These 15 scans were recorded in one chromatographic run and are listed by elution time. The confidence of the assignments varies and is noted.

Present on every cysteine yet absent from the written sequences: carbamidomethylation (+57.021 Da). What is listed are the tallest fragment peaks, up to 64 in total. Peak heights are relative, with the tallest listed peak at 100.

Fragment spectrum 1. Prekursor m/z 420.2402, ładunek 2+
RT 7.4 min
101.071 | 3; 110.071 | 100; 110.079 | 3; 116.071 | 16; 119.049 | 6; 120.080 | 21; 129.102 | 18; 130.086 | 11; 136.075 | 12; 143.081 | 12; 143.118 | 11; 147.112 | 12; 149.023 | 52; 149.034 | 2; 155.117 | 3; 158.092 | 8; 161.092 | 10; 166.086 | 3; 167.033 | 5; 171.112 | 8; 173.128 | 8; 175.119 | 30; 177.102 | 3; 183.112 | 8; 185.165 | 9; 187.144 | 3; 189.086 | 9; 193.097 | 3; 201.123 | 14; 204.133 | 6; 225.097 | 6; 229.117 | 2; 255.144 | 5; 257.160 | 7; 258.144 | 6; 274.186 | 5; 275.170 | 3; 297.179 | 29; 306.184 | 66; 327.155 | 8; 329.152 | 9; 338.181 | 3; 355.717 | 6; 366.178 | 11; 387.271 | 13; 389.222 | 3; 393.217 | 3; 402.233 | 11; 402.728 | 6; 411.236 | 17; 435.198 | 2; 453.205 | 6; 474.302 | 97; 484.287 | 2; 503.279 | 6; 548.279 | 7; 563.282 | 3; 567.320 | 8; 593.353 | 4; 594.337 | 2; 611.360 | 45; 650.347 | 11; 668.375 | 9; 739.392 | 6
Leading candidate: [Formyl]-TVHSLVR
Confidence: probable
Other candidates: T[Formyl]VHSLVR (outside chance)
Same sequence; the site is what is uncertain.
Labelled peaks (first sequence):
imm. H: 110.071
y1-NH3: 158.092
y1: 175.119
a2: 201.123
internal HS: 225.097
b2: 229.117
y2-NH3: 257.160
y2: 274.186
y5-H2O²⁺: 297.179
y5²⁺: 306.184
a3: 338.181
y6²⁺: 355.717
b3: 366.178
y3: 387.271
prec-H2O²⁺: 411.236
b4-H2O: 435.198
b4: 453.205
y4: 474.302
b5-H2O: 548.279
y5-H2O: 593.353
y5-NH3: 594.337
y5: 611.360

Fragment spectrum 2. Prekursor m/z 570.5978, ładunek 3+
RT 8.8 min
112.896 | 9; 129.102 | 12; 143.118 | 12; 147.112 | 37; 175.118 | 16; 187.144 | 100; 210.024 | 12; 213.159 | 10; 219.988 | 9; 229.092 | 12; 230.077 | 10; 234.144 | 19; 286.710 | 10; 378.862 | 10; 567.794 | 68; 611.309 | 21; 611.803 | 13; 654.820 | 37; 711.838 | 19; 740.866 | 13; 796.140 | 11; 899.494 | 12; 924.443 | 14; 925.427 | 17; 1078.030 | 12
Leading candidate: DGGGNSSPYRPGQGFGR picked at isotope +1
Confidence: probable
Other candidates: -
Labelled peaks:
y1: 175.118
internal GGN: 229.092
b3: 230.077
y10²⁺: 567.794
y11²⁺: 611.309
y12²⁺: 654.820
y13²⁺: 711.838

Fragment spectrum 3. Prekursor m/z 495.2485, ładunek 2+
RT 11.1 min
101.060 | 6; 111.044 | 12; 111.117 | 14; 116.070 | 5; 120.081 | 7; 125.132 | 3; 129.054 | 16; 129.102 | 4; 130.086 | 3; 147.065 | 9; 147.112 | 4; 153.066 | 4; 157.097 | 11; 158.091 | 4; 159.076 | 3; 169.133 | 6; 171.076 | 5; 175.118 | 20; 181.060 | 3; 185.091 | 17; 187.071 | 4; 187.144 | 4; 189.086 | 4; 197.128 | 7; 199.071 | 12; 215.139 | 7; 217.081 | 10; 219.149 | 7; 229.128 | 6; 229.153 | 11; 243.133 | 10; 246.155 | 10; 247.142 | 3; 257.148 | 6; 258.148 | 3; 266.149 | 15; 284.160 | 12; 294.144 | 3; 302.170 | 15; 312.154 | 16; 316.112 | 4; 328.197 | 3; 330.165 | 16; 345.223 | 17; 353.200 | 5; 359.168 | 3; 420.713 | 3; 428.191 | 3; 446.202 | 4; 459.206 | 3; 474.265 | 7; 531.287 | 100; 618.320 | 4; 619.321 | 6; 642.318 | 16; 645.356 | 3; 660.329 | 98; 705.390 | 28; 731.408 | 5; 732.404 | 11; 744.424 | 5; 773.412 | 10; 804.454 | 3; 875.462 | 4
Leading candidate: [Formyl]-STLEGEVAR
Confidence: favoured
Other candidates: S[Formyl]TLEGEVAR (outside chance)
Same sequence; the site is what is uncertain.
Labelled peaks (first sequence):
y1-NH3: 158.091
internal EG-CO: 159.076
y1: 175.118
internal EG: 187.071
internal TL-CO: 187.144
a2: 189.086
internal TL-H2O: 197.128
b2-H2O: 199.071
internal TL: 215.139
b2: 217.081
y2-NH3: 229.128
internal LE: 243.133
y2: 246.155
y5²⁺: 266.149
a3: 302.170
b3-H2O: 312.154
internal EGE: 316.112
y3-NH3: 328.197
b3: 330.165
y3: 345.223
b4: 459.206
y4: 474.265
y5: 531.287
y6-H2O: 642.318
y6: 660.329
y7: 773.412

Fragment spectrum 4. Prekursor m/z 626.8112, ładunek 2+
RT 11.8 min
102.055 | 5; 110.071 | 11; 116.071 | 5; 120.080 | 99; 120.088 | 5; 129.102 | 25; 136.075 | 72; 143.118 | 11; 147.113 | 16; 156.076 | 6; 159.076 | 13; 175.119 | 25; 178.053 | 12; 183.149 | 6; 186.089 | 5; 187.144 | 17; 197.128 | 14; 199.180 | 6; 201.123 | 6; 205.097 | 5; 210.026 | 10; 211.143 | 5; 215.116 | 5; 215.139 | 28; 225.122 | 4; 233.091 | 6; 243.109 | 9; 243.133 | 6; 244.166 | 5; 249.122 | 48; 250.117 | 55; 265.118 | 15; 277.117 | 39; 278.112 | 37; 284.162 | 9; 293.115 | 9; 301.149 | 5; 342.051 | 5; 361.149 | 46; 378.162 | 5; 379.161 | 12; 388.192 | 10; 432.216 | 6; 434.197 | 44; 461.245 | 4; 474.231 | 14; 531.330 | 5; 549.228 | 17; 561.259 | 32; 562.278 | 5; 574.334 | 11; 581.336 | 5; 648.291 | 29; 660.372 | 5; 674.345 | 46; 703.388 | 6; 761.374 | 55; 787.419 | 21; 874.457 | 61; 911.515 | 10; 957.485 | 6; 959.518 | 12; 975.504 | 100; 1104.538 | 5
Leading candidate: NYTIIVDGS[Formyl]SR
Confidence: uncertain
Other candidates: NYTIIVDGSS[Formyl]R (uncertain)
Same sequence; the site is what is uncertain.
Labelled peaks (first sequence):
imm. Y: 136.075
y1: 175.119
internal TI-CO: 187.144
internal TI-H2O: 197.128
internal TI: 215.139
a2: 250.117
internal YT: 265.118
b2: 278.112
b3-H2O: 361.149
b3: 379.161
y4: 434.197
b4-H2O: 474.231
y5: 549.228
y6: 648.291
y7: 761.374
y8: 874.457
y9: 975.504

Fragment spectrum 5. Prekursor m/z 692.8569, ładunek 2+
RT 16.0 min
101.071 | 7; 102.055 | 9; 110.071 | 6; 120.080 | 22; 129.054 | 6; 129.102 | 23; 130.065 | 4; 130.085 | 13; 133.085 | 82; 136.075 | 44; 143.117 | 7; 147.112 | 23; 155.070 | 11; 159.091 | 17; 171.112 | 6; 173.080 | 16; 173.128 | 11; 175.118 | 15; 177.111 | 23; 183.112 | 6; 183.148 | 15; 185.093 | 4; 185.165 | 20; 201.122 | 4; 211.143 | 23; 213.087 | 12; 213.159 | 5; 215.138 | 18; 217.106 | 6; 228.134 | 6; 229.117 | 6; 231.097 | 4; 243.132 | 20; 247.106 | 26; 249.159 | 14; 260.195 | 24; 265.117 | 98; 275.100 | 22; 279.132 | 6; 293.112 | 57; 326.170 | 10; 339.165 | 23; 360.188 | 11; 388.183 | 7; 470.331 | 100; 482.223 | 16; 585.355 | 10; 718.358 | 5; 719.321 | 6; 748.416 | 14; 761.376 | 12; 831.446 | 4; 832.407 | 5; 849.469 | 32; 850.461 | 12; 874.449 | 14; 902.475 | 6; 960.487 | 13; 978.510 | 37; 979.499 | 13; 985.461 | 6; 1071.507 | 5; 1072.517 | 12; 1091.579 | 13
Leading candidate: EYIETYDPLIK picked at isotope +1
Confidence: secure
Other candidates: -
Labelled peaks:
a1: 102.055
y1-H2O: 129.102
y1-NH3: 130.085
imm. Y: 136.075
y1: 147.112
internal PL-CO: 183.148
internal DP-CO: 185.093
internal PL: 211.143
internal DP: 213.087
internal IE-CO: 215.138
internal ET: 231.097
internal IE: 243.132
y2: 260.195
a2: 265.117
b2-H2O: 275.100
b2: 293.112
internal DPL: 326.170
b3-H2O: 388.183
y4: 470.331
y5: 585.355
y6: 748.416
y7-H2O: 831.446
y7: 849.469
y8-H2O: 960.487
y8: 978.510
y9: 1091.579

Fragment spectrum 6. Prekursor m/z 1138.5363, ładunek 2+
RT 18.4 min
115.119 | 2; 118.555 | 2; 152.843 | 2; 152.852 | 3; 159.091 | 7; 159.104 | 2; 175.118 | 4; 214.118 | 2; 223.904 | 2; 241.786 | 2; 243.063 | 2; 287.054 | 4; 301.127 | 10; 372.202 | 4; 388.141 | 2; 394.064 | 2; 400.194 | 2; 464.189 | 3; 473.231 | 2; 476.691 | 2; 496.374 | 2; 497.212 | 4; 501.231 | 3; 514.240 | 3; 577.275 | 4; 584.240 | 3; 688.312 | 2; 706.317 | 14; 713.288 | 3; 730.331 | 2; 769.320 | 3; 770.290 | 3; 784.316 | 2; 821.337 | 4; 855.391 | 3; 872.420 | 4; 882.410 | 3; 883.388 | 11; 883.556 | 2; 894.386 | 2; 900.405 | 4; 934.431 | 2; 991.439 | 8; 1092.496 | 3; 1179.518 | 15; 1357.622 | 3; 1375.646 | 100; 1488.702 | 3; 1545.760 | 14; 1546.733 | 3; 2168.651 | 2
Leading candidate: WGGVNSEGIPVSTGLDELCER picked at isotope +1
Confidence: secure
Other candidates: -
Labelled peaks:
imm. W: 159.091
y1: 175.118
internal VN: 214.118
b3: 301.127
a4: 372.202
b4: 400.194
y3: 464.189
b5-NH3: 497.212
b5: 514.240
y4: 577.275
b6-NH3: 584.240
y5-H2O: 688.312
y5: 706.317
b7-NH3: 713.288
b8-H2O: 769.320
y6: 821.337
y16-H2O²⁺: 872.420
b9-H2O: 882.410
b9-NH3: 883.388
b9: 900.405
y7: 934.431
y8: 991.439
y9: 1092.496
y10: 1179.518
y12-H2O: 1357.622
y12: 1375.646
y14: 1545.760

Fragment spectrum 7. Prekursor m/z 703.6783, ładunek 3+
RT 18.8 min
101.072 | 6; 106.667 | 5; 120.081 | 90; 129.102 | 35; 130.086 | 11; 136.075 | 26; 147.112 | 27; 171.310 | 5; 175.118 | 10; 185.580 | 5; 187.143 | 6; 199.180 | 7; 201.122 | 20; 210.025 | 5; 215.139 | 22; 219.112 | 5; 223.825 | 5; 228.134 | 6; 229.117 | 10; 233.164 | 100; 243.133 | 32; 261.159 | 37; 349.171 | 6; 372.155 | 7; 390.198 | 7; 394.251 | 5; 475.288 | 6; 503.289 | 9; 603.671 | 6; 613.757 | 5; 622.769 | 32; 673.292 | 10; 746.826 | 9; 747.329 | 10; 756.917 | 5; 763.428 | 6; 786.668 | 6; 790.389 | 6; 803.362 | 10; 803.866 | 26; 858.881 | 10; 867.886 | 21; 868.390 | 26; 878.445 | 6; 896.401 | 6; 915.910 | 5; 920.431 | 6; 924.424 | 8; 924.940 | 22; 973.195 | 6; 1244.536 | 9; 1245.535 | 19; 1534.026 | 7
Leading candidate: FIIELFTPPREEGDDSDK picked at isotope +1
Confidence: probable
Other candidates: -
Labelled peaks:
imm. F: 120.081
y1-H2O: 129.102
y1-NH3: 130.086
y1: 147.112
internal IE-CO: 215.139
a2: 233.164
internal IE: 243.133
b2: 261.159
y3: 349.171
internal ELF: 390.198
a4: 475.288
b4: 503.289
y11-H2O²⁺: 613.757
y11²⁺: 622.769
y12²⁺: 673.292
y13²⁺: 746.826
y13²⁺ M+1: 747.329
b6: 763.428
y14²⁺: 803.362
y14²⁺ M+1: 803.866
y15-H2O²⁺: 858.881
y15²⁺: 867.886
y15²⁺ M+1: 868.390
y16-NH3²⁺: 915.910
y16²⁺: 924.424
y11: 1244.536
y11 M+1: 1245.535

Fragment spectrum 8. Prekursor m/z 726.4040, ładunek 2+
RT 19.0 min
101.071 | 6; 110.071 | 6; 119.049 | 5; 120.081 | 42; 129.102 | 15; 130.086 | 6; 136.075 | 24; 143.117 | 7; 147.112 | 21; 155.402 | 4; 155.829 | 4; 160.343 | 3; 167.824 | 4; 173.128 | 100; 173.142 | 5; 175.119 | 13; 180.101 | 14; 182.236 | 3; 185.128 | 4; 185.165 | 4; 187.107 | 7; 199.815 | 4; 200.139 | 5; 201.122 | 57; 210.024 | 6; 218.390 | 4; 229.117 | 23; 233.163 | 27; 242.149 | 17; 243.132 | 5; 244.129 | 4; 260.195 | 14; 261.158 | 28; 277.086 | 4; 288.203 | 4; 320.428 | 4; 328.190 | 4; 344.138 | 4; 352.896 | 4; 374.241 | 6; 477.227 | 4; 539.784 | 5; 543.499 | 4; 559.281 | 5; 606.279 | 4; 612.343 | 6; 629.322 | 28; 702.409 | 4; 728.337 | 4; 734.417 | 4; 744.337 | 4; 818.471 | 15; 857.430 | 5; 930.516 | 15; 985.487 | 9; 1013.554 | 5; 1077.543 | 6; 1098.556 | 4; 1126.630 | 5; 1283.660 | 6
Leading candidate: LFLM[Oxidation]EVNTLLNK picked at isotope +1
Confidence: favoured
Other candidates: -
Labelled peaks:
imm. F: 120.081
y1-H2O: 129.102
y1-NH3: 130.086
y1: 147.112
a2: 233.163
y2-NH3: 244.129
b2: 261.158
b3: 374.241
y6: 702.409
y8: 930.516
y9-CH4SO: 1013.554
y9: 1077.543

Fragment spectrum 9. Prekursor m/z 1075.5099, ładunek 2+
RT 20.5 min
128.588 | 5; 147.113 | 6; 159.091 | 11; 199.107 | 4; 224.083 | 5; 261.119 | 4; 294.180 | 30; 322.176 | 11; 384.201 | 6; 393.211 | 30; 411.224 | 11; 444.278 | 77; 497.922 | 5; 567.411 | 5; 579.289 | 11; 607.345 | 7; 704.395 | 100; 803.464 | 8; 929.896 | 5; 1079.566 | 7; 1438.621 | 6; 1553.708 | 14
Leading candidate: EPIAWNDEDFEVPYPSLK picked at isotope +1
Confidence: favoured
Other candidates: EPIAWN[Deamidated]DEDFEVPYPSLK (outside chance)
Deamidation and a 13C precursor both add about 1 Da.
Labelled peaks (first sequence):
y1: 147.113
imm. W: 159.091
a2: 199.107
b3-H2O: 322.176
b4-H2O: 393.211
b4: 411.224
y4: 444.278
b5-H2O: 579.289
y5: 607.345
y6: 704.395
y7: 803.464
y9: 1079.566

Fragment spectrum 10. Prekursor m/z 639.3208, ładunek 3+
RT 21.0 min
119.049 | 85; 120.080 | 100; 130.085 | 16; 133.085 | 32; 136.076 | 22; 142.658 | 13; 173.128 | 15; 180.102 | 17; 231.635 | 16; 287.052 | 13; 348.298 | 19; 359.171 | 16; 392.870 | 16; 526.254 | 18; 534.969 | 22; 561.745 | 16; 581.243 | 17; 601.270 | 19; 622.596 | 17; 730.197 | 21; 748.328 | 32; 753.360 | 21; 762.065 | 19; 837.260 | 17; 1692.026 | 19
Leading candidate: IM[Oxidation]EPNFITSIINYDTK picked at isotope +1
Confidence: outside chance
Other candidates: -
Labelled peaks:
imm. F: 120.080
y1-NH3: 130.085
imm. Y: 136.076
internal PNF: 359.171
y4: 526.254
b5: 601.270
b6: 748.328

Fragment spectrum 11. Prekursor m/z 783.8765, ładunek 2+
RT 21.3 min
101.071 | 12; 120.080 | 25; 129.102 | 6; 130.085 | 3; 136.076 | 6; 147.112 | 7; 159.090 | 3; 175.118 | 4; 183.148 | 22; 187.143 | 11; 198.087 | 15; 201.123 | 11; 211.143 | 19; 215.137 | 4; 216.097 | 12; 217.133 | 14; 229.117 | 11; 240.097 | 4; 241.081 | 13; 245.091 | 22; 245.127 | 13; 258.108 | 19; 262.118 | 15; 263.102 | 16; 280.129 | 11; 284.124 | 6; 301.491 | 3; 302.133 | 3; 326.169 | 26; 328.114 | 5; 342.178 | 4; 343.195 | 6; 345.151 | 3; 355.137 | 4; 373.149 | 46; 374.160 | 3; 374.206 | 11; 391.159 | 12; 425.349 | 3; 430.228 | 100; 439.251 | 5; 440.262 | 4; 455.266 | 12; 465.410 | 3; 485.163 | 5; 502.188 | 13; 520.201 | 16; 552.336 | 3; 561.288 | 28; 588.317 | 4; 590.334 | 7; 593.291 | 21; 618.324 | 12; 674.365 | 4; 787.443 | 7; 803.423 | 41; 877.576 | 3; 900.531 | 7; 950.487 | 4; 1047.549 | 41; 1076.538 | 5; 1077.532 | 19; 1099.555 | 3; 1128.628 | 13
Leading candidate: [Formyl]-FSQEPFPLYPGEK
Confidence: uncertain
Other candidates: FS[Formyl]QEPFPLYPGEK (outside chance)
Same sequence; the site is what is uncertain.
Labelled peaks (first sequence):
imm. Q: 101.071
imm. F: 120.080
y1-H2O: 129.102
y1-NH3: 130.085
imm. Y: 136.076
y1: 147.112
internal PL-CO: 183.148
internal SQ-H2O: 198.087
internal PL: 211.143
internal SQ: 216.097
internal PF-CO: 217.133
internal QE-H2O: 240.097
b2-H2O: 245.091
internal PF: 245.127
internal QE: 258.108
b2: 263.102
internal PGE: 284.124
internal PFP: 342.178
b3-H2O: 373.149
internal PLY: 374.206
b3: 391.159
y4: 430.228
internal PFPL: 455.266
b4-H2O: 502.188
b4: 520.201
y5: 593.291
internal PFPLY: 618.324
y7: 803.423
y8: 950.487
y9: 1047.549

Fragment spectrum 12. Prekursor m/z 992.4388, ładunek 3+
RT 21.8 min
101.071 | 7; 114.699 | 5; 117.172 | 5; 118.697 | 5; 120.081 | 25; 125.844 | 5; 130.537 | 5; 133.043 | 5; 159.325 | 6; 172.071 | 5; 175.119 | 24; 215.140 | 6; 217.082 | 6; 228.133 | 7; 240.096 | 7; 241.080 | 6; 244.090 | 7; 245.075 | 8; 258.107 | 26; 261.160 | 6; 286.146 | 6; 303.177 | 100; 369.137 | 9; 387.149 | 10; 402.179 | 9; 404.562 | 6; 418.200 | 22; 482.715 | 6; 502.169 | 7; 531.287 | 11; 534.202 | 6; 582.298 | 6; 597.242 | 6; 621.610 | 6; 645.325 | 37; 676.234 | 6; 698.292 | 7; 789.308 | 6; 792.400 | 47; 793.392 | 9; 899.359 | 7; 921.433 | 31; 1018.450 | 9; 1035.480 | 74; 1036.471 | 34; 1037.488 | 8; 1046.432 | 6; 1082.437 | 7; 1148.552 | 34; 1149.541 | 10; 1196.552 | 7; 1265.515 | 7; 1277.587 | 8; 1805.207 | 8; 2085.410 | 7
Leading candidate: DSTTECLQFIEDEQEINEFNLDQR picked at isotope +2
Confidence: probable
Other candidates: DSTTECLQFIEDEQ[Deamidated]EINEFNLDQR picked at isotope +1 (outside chance)
Deamidation and a 13C precursor both add about 1 Da.
Labelled peaks (first sequence):
imm. Q: 101.071
imm. F: 120.081
imm. C(cam): 133.043
y1: 175.119
internal ED-CO: 217.082
internal IN: 228.133
internal EQ-H2O: 240.096
internal NE: 244.090
internal ED: 245.075
internal EQ: 258.107
internal FI: 261.160
y2-NH3: 286.146
y2: 303.177
b4-H2O: 387.149
internal CLQ: 402.179
y3: 418.200
y4: 531.287
b5: 534.202
y5: 645.325
b6-H2O: 676.234
b7-H2O: 789.308
y6: 792.400
y7: 921.433
y8-NH3: 1018.450
y8: 1035.480
b9: 1082.437
y9: 1148.552
y10: 1277.587

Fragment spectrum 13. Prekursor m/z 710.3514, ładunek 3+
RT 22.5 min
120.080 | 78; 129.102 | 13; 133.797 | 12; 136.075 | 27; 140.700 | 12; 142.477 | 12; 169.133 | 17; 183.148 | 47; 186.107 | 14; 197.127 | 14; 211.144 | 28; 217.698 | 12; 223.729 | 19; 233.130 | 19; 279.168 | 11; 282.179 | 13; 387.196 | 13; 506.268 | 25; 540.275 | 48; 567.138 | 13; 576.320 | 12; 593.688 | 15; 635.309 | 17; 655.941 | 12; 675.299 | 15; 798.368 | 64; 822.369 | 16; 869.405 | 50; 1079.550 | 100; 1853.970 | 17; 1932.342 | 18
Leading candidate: M[Oxidation]IGEEVFNLPLAYEFPSR picked at isotope +1
Confidence: probable
Other candidates: -
Labelled peaks:
imm. F: 120.080
imm. Y: 136.075
internal LP-CO: 183.148
b2-CH4SO: 197.127
internal LP: 211.144
a2: 233.130
internal PLA: 282.179
y4: 506.268
y9²⁺: 540.275
y5: 635.309
b6: 675.299
y6: 798.368
b7: 822.369
y7: 869.405
y9: 1079.550

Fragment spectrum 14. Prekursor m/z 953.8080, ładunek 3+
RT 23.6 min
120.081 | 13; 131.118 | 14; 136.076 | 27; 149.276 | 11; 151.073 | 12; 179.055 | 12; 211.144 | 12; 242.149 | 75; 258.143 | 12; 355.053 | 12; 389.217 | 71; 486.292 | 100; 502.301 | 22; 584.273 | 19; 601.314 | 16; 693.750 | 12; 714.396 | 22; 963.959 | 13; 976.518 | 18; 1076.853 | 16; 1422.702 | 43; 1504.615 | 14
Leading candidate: LQFIPSENGVYSTPDSFYVLDPLEK picked at isotope +1
Confidence: favoured
Other candidates: LQFIPSEN[Deamidated]GVYSTPDSFYVLDPLEK (outside chance)
Deamidation and a 13C precursor both add about 1 Da.
Labelled peaks (first sequence):
imm. F: 120.081
imm. Y: 136.076
internal IP: 211.144
b2: 242.149
y2-H2O: 258.143
b3: 389.217
y4: 486.292
b4: 502.301
y5: 601.314
y6: 714.396
y8: 976.518
y12: 1422.702

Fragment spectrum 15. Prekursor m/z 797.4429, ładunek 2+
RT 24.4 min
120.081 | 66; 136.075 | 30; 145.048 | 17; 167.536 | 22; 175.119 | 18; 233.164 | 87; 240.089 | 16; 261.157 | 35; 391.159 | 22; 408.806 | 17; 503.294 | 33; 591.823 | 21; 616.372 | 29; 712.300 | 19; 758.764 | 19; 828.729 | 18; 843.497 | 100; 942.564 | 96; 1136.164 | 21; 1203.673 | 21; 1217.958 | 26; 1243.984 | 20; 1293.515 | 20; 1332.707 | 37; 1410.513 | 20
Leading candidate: IFENFVNLLTNIR picked at isotope +1
Confidence: secure
Other candidates: -
Labelled peaks:
imm. F: 120.081
y1: 175.119
a2: 233.164
b2: 261.157
internal FEN: 391.159
y4: 503.294
y5: 616.372
y7: 843.497
y8: 942.564
y10: 1203.673
y11: 1332.707

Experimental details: Species listed for the study: Dictyostelium discoideum and Salmonella enterica subsp. enterica serovar Typhimurium str. 14028S. The study asks how the Salmonella Typhimurium effectors SopB and SifA remodel the Salmonella-containing vacuole in the amoeba Dictyostelium discoideum. Fractions enriched in the vacuoles were isolated from amoebae infected with wild-type, sopB or sifA bacteria and analysed by gel-fractionated shotgun proteomics. Recorded for this sample: fraction: gel slice 2. The protease here was trypsin. MS2 spectra: HCD, acquired on Q Exactive.